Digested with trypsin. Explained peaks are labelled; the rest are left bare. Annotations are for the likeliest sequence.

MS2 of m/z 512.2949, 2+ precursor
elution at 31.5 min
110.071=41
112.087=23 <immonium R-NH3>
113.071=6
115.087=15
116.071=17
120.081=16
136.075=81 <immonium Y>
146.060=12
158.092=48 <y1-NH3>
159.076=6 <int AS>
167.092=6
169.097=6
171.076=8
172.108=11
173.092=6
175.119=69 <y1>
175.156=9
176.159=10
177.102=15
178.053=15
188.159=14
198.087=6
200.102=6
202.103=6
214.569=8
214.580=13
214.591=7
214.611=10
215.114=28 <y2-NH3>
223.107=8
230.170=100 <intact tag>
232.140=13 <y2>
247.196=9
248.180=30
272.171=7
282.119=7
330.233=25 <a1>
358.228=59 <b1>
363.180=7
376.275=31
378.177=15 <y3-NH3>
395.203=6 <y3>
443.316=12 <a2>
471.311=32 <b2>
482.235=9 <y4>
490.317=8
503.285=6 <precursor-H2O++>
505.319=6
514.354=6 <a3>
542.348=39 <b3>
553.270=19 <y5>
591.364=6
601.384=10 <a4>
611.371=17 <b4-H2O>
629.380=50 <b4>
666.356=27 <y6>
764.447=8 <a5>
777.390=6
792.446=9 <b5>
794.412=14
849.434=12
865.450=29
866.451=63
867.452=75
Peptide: [+229.1629]-QIASYGR
Confidence: confident, 99%
Modified residues: a TMT 6/10/11-plex tag on the N-terminus | Elemental formula: C42[13C]4H75N12[15N]O13 | Precursor mass error: +4.0 ppm | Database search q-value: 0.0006